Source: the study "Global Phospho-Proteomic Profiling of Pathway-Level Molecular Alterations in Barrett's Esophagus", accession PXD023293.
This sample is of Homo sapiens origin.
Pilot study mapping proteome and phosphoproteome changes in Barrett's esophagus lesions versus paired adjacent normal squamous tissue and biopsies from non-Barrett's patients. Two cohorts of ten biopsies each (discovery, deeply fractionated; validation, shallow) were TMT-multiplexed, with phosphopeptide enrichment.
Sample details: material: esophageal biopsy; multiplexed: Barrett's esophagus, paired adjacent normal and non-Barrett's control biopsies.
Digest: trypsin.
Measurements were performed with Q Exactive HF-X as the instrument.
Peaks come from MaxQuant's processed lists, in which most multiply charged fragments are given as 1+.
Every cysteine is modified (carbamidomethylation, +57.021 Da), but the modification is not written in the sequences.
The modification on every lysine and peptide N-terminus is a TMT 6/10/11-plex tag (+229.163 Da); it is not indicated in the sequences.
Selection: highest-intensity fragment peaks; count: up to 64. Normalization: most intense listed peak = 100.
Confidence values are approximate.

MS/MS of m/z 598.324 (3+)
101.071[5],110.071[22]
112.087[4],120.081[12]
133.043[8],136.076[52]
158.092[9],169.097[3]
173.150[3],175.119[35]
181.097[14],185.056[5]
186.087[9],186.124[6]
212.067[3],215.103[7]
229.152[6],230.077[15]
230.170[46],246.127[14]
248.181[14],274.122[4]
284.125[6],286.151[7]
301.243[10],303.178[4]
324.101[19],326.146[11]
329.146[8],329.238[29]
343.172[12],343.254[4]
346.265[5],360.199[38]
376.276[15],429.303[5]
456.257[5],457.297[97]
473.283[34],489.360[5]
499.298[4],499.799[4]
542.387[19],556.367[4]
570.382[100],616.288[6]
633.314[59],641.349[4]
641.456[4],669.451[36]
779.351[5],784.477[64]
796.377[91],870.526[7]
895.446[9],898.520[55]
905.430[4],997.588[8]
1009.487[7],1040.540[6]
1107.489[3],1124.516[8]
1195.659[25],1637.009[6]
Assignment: VQLVDNVYCIGQR (confidence 99%)
Modified residues: only the fixed ones
Calculated mass: 1791.9504 Da
Bonds covered: 12 of 12
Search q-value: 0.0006
Taxon: Homo sapiens
Precursor neutral mass: 1791.950 Da
Residues the ladder does not order: none
Peak annotations: 570.382 b3, 457.297 b2, 796.377 y6, 784.477 b5, 633.314 y5, 898.520 b6, 136.076 imm(Y), 230.170 whole tag, 360.199 y3, 669.451 b4, 175.119 y1, 473.283 y4, 329.238 b1, 542.387 a3, 324.101 internal-YC, 230.077 internal-DN, 246.127 internal-CI-CO, 343.172 y3-NH3, 301.243 a1, 186.087 internal-GQ, 895.446 y7, 158.092 y1-NH3, 1124.516 y9, 133.043 imm(C(cam)), 997.588 b7, 329.146 internal-VDN, 215.103 internal-VD, 1009.487 y8, 286.151 y2-NH3, 870.526 a6, 616.288 y5-NH3, 101.071 imm(Q), 779.351 y6-NH3, 429.303 a2, 456.257 y4-NH3, 274.122 internal-CI, 303.178 y2, 112.087 imm(R-NH3), 641.456 a4, 1107.489 y9-NH3